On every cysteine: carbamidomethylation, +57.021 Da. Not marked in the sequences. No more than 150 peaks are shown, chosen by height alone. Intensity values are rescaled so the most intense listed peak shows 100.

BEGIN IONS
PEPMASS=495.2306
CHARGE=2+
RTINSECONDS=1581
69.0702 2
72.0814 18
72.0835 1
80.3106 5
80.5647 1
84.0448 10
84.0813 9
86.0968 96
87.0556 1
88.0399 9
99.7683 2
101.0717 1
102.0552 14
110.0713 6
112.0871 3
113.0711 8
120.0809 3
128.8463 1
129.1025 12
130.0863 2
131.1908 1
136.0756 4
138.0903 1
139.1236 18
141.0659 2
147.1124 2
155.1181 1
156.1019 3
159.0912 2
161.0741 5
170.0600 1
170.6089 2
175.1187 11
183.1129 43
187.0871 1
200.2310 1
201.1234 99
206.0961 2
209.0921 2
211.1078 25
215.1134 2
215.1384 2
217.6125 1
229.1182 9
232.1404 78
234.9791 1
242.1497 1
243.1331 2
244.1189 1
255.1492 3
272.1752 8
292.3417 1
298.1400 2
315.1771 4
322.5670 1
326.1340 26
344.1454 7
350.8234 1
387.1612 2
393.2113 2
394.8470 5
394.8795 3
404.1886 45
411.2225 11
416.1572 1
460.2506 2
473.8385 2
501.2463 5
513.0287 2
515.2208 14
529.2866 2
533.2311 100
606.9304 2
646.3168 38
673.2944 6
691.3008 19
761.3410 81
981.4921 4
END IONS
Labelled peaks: 72.08 is immonium V, 84.04 is immonium E-H2O, 86.10 is immonium L/I, 88.04 is immonium D, 102.06 is a1, 112.09 is immonium R-NH3, 175.12 is y1, 201.12 is a2, 211.11 is b2-H2O, 215.11 is y2-NH3, 215.14 is internal IE-CO, 229.12 is b2, 232.14 is y2, 243.13 is internal IE, 326.13 is b3-H2O, 344.15 is b3, 387.16 is y4-NH3, 404.19 is y4, 515.22 is y5-H2O, 533.23 is y5, 646.32 is y6, 761.34 is y7
Putative IDs:
1) EVDIEGDGR (confidence 0.99)
Modifications: none
Molecular formula: C39H64N12O18
Cleavages seen: 6 of 8
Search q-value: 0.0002
Order taken from the database: E1-V2, G6-D7

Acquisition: The sample originates from Schistosoma mansoni. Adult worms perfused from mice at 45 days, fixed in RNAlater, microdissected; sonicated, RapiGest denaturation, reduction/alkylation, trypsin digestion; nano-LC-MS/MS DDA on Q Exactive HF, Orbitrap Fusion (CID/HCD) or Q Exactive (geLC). Experimental condition: material: esophageal fragment; time: adult, 45 days after mouse infection. Protein digestion was performed with trypsin.